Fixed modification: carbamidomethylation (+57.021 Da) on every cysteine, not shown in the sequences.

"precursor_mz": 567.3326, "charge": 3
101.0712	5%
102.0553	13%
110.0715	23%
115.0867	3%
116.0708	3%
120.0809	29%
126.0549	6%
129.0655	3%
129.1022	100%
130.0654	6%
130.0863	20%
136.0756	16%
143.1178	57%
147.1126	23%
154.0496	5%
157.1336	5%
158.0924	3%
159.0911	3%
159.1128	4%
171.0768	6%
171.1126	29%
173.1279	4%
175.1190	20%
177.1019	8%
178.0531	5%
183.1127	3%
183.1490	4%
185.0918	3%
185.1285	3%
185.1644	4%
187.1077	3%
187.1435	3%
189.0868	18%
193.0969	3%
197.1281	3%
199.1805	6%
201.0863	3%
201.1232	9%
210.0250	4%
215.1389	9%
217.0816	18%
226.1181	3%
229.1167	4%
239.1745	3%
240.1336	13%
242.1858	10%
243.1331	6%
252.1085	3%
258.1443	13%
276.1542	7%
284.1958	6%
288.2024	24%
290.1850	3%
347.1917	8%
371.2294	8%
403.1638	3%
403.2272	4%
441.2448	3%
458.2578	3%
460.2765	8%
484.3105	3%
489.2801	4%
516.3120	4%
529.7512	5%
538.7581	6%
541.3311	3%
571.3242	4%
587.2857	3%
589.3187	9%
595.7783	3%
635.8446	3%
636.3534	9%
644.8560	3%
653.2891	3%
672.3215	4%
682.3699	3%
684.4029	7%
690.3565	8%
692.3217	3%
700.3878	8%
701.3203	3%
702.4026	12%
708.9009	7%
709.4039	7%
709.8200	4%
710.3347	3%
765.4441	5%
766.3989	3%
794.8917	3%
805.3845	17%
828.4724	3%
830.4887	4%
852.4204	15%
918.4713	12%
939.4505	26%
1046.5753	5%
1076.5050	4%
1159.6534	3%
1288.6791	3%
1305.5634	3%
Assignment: AVLKELSEKLELAEK (prob. 99%)
Chemical formula: C76H134N18O25
Calculated monoisotopic mass: 1698.9768 Da
Precursor mass error: -0.5 ppm
Share of listed intensity explained: 44%
From protein: Optineurin (OPTN, Q96CV9)
Residues: 421-435
Taxon: Homo sapiens
Ions assigned:
y1-18 129.1022
a2 143.1178
b2 171.1126
y1 147.1126
y1-17 130.0863
y2-18 258.1443
immonium E 102.0553
y6 702.4026
y5 589.3187
y4 460.2765
y12-17(2+) 700.3878
b7(2+) 371.2294
y3 347.1917
y12(2+) M+1 709.4039
y12(2+) 708.9009
y2 276.1542
y6-18 684.4029
b3 284.1958
y13(2+) 765.4441
y9 1046.5753
y7 830.4887
y10-18(2+) 571.3242
y10 1159.6534
y11-18(2+) 635.8446
y11 1288.6791
b5 541.3311
int(KELS) 458.2578
y11(2+) 644.8560
int(LKEL) 484.3105

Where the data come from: Sampled organism(s): Homo sapiens. Conditions of this sample: material: peripheral blood mononuclear cells; treatment: inflammatory stimulation; extract: cytoplasmic protein fraction; method: Q Exactive, shotgun LC-MS/MS. Protein cleavage by trypsin. Fragmentation = HCD.